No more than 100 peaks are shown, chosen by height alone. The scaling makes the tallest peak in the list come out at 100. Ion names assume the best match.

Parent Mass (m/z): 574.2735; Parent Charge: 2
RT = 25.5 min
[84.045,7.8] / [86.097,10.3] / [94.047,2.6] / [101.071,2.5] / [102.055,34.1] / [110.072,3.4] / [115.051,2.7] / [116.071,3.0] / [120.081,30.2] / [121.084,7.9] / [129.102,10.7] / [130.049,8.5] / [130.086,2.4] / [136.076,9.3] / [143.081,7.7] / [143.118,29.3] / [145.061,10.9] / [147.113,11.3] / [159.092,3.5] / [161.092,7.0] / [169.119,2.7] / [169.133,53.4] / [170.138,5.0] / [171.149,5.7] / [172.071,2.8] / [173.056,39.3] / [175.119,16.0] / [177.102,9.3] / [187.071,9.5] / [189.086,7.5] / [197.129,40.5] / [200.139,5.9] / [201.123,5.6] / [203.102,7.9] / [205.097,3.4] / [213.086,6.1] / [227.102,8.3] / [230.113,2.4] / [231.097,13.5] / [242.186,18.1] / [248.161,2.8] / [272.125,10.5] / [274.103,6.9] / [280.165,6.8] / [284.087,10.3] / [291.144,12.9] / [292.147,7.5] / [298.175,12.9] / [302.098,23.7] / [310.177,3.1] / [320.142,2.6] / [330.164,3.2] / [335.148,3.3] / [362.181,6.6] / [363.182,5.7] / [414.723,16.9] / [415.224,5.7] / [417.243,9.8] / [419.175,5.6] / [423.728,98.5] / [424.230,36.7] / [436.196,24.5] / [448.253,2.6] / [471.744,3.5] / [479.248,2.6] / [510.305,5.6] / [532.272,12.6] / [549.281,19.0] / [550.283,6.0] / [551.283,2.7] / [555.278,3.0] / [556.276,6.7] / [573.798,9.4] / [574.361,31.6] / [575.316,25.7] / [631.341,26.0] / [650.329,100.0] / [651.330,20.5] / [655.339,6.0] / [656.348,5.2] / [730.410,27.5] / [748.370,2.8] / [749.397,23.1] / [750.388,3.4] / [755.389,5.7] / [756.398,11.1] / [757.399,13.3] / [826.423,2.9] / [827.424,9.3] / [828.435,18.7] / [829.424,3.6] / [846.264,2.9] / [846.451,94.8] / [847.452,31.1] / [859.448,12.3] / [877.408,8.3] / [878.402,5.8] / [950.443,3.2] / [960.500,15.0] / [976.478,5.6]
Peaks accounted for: 84.05 -> E-H2O immonium; 86.10 -> L/I immonium; 102.06 -> E immonium; 145.06 -> a2; 169.13 -> int. PV-CO; 170.14 -> int. PV-CO 13C; 173.06 -> b2; 175.12 -> y1; 187.07 -> int. GE; 197.13 -> int. PV; 201.12 -> int. VT; 227.10 -> int. EP; 274.10 -> a3; 280.17 -> int. PVT-H2O; 284.09 -> b3-H2O; 298.18 -> int. PVT; 302.10 -> b3; 335.15 -> y2; 414.72 -> y7-H2O++; 415.22 -> y7-H2O++ 13C; 419.18 -> y3-NH3; 423.73 -> y7++; 424.23 -> y7++ 13C; 436.20 -> y3; 479.25 -> y8-H2O++; 549.28 -> y4; 550.28 -> y4 13C; 551.28 -> y4 13C2; 650.33 -> y5; 651.33 -> y5 13C; 749.40 -> y6; 828.44 -> y7-H2O; 829.42 -> y7-NH3; 846.45 -> y7; 847.45 -> y7 13C
Possible sequences:
- DGEPVTLTC(cam)R - 99%
PTMs: carbamidomethylation on C9
Calculated mass: 1146.5339 Da
Mass error: -1.3 ppm
Explained intensity: 59%
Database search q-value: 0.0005
From protein: non-specific serine/threonine protein kinase (PSYICH_LOCUS4557, A0A9P0CR31)
Protein positions: 8723-8732
Taxon: Psylliodes chrysocephalus
Neutral mass: 1146.532 Da
Residues the ladder does not order: D1-G2

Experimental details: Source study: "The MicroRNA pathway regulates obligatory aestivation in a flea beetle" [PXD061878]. The sample was taken from Psylliodes chrysocephalus. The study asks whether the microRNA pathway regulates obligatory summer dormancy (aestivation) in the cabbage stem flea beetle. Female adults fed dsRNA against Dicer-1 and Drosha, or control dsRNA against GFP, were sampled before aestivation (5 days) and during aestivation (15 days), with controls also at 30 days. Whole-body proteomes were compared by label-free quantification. Sample conditions: material: whole body, adult females (pool of 4). The peptides result from digestion with trypsin. Instrument: Q Exactive; fragmentation: HCD.